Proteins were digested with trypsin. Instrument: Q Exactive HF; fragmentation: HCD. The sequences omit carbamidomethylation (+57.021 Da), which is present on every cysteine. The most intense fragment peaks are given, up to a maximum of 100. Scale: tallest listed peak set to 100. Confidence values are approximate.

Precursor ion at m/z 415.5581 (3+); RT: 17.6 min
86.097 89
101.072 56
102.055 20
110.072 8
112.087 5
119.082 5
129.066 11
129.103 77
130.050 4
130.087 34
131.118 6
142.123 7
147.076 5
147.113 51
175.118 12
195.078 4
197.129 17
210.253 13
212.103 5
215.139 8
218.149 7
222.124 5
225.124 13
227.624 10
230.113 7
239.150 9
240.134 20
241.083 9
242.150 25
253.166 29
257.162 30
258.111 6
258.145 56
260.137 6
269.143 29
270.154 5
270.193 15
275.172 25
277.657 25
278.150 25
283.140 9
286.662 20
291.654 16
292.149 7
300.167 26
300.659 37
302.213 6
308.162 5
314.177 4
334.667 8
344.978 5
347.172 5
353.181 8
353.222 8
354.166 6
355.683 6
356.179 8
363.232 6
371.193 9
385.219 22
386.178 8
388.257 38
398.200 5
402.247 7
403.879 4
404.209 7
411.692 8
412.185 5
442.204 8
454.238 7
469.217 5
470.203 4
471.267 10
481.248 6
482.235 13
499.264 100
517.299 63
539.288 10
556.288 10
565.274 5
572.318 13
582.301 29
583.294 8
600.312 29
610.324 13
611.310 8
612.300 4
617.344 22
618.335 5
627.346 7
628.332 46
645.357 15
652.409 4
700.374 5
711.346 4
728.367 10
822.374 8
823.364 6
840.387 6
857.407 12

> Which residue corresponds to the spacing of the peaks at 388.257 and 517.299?
Observed difference: 129.042. Matching residue: glutamate (E). Residue mass: 129.043.

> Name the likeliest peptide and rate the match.
LRDNTQELQK
P(correct): 0.99

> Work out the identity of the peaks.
{"499.264": "b4", "86.097": "imm. L/I", "129.103": "y1-18", "517.299": "y4", "101.072": "imm. Q", "258.145": "y2-17", "147.113": "y1", "628.332": "y5-17", "388.257": "y3", "300.659": "b5^2", "130.087": "y1-17", "257.162": "y2-18", "253.166": "b2-17", "600.312": "b5", "582.301": "b5-18", "242.150": "internal-LQ", "275.172": "y2", "385.219": "b3", "102.055": "imm. E", "291.654": "b5-18^2", "270.193": "b2", "645.357": "y5", "482.235": "b4-17", "572.318": "a5", "857.407": "b7", "471.267": "a4", "728.367": "b6", "371.193": "internal-QEL", "356.179": "b6-17^2", "386.178": "internal-RDN", "353.181": "internal-QEL-18", "292.149": "b5-17^2", "627.346": "y5-18", "230.113": "internal-TQ", "840.387": "b7-17", "355.683": "b6-18^2", "258.111": "internal-QE", "481.248": "b4-18", "112.087": "imm. R-17", "700.374": "a6", "212.103": "internal-TQ-18", "314.177": "y5-18^2", "711.346": "b6-17"}

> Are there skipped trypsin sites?
1 altogether: after R2.

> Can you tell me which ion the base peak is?
m/z: 499.264 | Ion: b4 | Description: the first 4 residues (LRDN), charge 1+

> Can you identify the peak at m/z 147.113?
m/z 147.113 corresponds to y1, i.e. the last residue (K), charge 1+.

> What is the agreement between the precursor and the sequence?
Referenced to the computed m/z of 415.5580, the error is +0.3 ppm.